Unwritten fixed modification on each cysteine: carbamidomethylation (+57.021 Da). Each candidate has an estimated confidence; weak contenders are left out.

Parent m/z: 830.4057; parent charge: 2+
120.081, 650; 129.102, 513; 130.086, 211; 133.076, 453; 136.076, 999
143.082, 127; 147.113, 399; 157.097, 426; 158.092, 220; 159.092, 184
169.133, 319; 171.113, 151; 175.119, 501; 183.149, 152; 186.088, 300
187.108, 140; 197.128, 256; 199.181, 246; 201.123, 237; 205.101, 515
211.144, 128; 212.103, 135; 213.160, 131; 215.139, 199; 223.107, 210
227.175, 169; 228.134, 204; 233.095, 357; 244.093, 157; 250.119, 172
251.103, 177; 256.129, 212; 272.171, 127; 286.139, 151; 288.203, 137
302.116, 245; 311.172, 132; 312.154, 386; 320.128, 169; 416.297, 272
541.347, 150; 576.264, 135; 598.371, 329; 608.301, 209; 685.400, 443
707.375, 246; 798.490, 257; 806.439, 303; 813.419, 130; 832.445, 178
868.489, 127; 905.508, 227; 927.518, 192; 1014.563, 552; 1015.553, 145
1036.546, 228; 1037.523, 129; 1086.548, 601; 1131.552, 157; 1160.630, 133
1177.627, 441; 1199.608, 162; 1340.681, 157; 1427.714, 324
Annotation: 175.119 y1 +R, 541.347 y5, 598.371 y6 +G, 685.400 y7 +S, 798.490 y8 +L, 927.518 y9 +E, 1014.563 y10 +S, 1177.627 y11 +Y, 1340.681 y12 +Y, 1427.714 y13 +S, 233.095 b2 +TM, 320.128 b3 +S, 158.092 y1-NH3, 302.116 b3-H2O, 205.101 a2, 212.103 int GPG, 136.076 imm(Y)
Rank 1: TMSYYSELSGPGLVR (prob. 99%)
Modifications: none; Molecular formula: C73H114N18O24S; Mass error: -0.3 ppm; Intensity explained: 36%; Cleavages seen: 10 of 14; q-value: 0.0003; Protein: Calponin-homology (CH) domain-containing protein (fln-2, D0VWL6); Residues: 955-969; Organism: Caenorhabditis elegans; Measured neutral mass: 1658.797 Da

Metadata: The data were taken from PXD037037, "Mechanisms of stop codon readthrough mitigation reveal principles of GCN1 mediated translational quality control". The study covers Caenorhabditis elegans and Homo sapiens. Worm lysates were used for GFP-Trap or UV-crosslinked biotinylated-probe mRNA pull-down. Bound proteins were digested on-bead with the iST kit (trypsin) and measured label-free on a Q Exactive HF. Proteins were subjected to digestion with trypsin. These are HCD spectra acquired on Q Exactive HF.